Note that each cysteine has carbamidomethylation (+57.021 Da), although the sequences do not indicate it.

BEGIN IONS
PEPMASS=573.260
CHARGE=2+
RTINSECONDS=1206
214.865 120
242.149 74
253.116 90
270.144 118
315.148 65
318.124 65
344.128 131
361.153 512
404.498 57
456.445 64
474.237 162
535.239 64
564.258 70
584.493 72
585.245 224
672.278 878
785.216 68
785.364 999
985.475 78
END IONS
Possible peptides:
- CK[Lactyl]ISSYCR | probable
Modifications: lactylation on K2; Calculated mass: 1144.5005 Da; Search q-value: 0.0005; Protein match: DCN1-like protein 5 (DCUN1D5, Q9BTE7); Position in protein: 25-32; Observed mass: 1144.505 Da
Peaks accounted for: 785.364 [y6] | 672.278 [y5] | 361.153 [b2] | 585.245 [y4] | 474.237 [b3] | 344.128 [b2-NH3] | 985.475 [y7] | 318.124 [y2-NH3]

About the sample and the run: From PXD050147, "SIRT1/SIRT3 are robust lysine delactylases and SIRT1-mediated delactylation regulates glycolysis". The sample analysed here came from Homo sapiens. Proteins were proteolysed with trypsin. Fragmentation: HCD; instrument: Q Exactive HF.